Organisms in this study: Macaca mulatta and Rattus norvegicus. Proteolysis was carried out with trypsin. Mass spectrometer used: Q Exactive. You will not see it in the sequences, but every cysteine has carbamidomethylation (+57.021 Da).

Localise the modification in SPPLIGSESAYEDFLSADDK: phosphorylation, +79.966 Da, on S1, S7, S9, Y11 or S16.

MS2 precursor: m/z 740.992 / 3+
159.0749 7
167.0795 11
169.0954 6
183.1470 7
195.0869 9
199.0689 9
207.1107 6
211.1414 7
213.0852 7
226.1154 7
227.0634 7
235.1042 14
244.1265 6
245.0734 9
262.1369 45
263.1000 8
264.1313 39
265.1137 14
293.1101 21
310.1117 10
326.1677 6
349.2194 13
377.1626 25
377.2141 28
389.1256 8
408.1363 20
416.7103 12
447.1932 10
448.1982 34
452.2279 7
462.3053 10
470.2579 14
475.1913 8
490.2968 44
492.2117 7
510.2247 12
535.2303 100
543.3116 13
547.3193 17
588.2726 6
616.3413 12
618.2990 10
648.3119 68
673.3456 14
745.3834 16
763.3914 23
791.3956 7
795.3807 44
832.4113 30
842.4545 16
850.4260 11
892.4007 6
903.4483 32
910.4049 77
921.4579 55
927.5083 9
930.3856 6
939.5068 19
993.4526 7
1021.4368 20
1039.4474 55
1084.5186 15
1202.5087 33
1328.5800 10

The modification lies on S1, hence S(+79.97)PPLIGSESAYEDFLSADDK. The signal assigned to b4+ at 475.1913 and b5+ at 588.2726 is compatible with S1 and not with S7. Agreement with b4+ at 475.1913 and b5+ at 588.2726 is found for S1 but not for S9. The site that agrees with b4+ at 475.1913, b5+ at 588.2726 and y10+ at 1202.5087 is S1 and not Y11.

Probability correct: 99%
Explained peaks: 262.1369 [y2+], 377.1626 [y3+], 448.1982 [y4+], 535.2303 [y5+], 648.3119 [y6+], 795.3807 [y7+], 910.4049 [y8+], 1039.4474 [y9+], 1202.5087 [y10+], 475.1913 [b4+], 588.2726 [b5+], 244.1265 [y2-H2O+], 892.4007 [y8-H2O+], 447.1932 [y8-NH3++], 1021.4368 [y9-H2O+], 167.0795 [b2-H3PO4+], 264.1313 [b3-H3PO4+], 377.2141 [b4-H3PO4+], 490.2968 [b5-H3PO4+], 547.3193 [b6-H3PO4+], 763.3914 [b8-H3PO4+], 850.4260 [b9-H3PO4+], 930.3856 [b9-H2O+], 921.4579 [b10-H3PO4+], 1084.5186 [b11-H3PO4+], 1328.5800 [b13-H3PO4+], 159.0749 [SA internal], 183.1470 [PL-CO internal], 207.1107 [AY-CO internal], 211.1414 [PL internal], 227.0634 [ED-H2O internal], 235.1042 [AY internal], 245.0734 [ED internal], 263.1000 [DF internal], 265.1137 [YE-CO internal], 293.1101 [YE internal], 389.1256 [SADD internal], 408.1363 [YED internal]